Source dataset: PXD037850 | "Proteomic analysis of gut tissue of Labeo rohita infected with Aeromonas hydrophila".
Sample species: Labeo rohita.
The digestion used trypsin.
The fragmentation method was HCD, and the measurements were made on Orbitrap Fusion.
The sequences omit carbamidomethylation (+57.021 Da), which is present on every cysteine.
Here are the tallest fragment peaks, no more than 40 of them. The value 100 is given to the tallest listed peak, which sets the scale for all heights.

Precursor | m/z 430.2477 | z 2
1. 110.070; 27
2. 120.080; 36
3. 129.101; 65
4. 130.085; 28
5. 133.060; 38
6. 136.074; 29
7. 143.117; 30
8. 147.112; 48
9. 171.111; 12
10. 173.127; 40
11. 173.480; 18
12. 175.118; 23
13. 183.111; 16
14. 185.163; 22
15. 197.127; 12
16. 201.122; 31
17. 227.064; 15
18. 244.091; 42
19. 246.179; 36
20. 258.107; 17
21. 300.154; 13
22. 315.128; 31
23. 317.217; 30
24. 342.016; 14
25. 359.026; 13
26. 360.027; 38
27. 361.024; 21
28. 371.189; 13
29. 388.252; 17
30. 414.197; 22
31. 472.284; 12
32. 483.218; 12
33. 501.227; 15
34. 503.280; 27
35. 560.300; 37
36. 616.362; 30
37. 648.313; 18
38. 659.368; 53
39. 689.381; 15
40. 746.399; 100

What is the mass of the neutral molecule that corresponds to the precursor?
Neutral mass = 2 × (m/z − 1.00728) = 858.481 Da.

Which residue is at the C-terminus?
K, that is, lysine.

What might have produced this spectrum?
LSVNEAVK
Confidence: confident, 99%

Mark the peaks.
y1 at 147.112, y2 at 246.179, y3 at 317.217, y5 at 560.300, y6 at 659.368, y7 at 746.399, b2 at 201.122, y1-18 at 129.101, y1-17 at 130.085, b2-18 at 183.111, a2 at 173.127, int EAV at 300.154, int NEA at 315.128, int VNEA at 414.197

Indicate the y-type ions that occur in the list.
y1, y2, y3, y5, y6 and y7.